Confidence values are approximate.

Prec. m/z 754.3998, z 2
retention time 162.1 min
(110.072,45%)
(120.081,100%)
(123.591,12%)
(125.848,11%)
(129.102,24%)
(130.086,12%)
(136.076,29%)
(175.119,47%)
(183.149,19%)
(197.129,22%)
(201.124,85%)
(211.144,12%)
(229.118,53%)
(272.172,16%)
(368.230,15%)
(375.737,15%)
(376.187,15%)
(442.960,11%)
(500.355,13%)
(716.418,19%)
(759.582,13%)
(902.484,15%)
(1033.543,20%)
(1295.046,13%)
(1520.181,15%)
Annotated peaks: 120.081 [imm(F)]; 201.124 [a2]; 229.118 [b2]; 175.119 [y1]; 1033.543 [y9]; 376.187 [b3]; 500.355 [y4]
Peptide candidates:
  DIFVMADTDVLIR [99%]
Modifications: none | Theoretical neutral mass: 1506.7752 Da | Mass error: +6.5 ppm | Intensity explained: 51% | Cleavages seen: 5 of 12 | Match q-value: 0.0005 | Protein match: RIB72 protein (CHLRE_02g091700v5, Q8LKK4) | Position in protein: 548-560 | Organism: Chlamydomonas reinhardtii | Measured neutral mass: 1506.785 Da | Stretches of unproven order: D1-I2, M5-D9, V10-I12

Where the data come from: Sample organism: Chlamydomonas reinhardtii. Experimental condition: strain: M32; genotype: wild type; material: isolated cilia. The proteins had been digested by trypsin. Acquisition details: instrument Q Exactive HF, fragmentation HCD.